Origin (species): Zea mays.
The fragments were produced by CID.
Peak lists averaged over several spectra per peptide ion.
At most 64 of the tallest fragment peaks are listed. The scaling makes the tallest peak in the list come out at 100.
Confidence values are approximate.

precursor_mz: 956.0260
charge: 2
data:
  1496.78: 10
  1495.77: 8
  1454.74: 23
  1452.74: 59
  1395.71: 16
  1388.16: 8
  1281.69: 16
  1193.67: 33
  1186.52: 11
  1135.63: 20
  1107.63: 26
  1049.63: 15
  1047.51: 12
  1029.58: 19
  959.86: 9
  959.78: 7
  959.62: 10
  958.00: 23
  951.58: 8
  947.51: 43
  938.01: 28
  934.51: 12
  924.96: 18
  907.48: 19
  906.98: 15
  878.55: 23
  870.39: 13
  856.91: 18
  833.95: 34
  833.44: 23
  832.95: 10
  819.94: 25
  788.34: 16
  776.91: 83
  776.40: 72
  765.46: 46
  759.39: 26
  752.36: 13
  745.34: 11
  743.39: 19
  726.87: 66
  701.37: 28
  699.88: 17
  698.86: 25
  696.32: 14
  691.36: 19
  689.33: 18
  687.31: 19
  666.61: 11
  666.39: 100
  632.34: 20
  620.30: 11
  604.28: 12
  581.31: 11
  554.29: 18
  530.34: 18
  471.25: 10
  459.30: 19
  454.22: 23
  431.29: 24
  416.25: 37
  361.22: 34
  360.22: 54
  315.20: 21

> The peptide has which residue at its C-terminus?
Residue: arginine (R).

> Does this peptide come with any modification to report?
Negative.

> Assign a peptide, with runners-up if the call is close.
- VFLVGDSSGGNLVHLVAAR | very high, 99%

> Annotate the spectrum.
416.25 = y4+, 666.39 = y6+, 765.46 = y7+, 878.55 = y8+, 1049.63 = y10+, 1193.67 = y12+, 1395.71 = y14+, 1452.74 = y15+, 726.87 = y15++, 776.40 = y16++, 832.95 = y17++, 360.22 = b3+, 459.30 = b4+, 1495.77 = b15+, 833.44 = b17++, 632.34 = y13-NH3++, 431.29 = a4+, 947.51 = p-NH3++, 776.91 = y16++ iso1, 833.95 = b17++ iso1, 1496.78 = b15+ iso1

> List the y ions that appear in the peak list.
y4, y6, y7, y8, y10, y12, y14, y15, y16 and y17.

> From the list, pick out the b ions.
b3, b4, b15 and b17.